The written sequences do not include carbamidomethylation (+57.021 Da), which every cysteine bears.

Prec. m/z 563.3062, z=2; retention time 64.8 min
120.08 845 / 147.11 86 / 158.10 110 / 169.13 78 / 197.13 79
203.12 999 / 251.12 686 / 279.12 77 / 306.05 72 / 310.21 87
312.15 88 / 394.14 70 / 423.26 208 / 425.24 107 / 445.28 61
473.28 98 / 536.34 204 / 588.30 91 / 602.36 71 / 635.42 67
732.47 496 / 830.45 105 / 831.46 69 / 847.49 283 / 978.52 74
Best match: FMDPVLYLK
Reliability: 0.99
Monoisotopic mass: 1124.5940 Da
Explained intensity: 70%
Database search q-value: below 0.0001
Protein: Serine acetyltransferase (cysE, Q57CN1)
Precursor neutral mass: 1124.598 Da
Annotation: y1 +K (147.11) | y3 +YL (423.26) | y4 +L (536.34) | y5 +V (635.42) | y6 +P (732.47) | y7 +D (847.49) | y8 +M (978.52) | b2 +FM (279.12) | b3 +D (394.14) | a2 (251.12) | int PV-CO (169.13) | int PV (197.13) | int PVL (310.21) | int DPV (312.15) | int DPVL (425.24) | int PVLY (473.28) | Imm-F (120.08)

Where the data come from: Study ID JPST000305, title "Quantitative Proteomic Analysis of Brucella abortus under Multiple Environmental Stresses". Sample source (organism): Brucella abortus. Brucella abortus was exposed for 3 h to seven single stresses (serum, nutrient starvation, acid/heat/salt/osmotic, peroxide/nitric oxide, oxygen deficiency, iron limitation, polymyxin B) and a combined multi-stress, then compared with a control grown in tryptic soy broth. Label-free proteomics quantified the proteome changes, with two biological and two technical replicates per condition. Recorded for this sample: strain: 104-M; material: cells. The proteins underwent trypsin digestion. The peptides were measured on Q Exactive.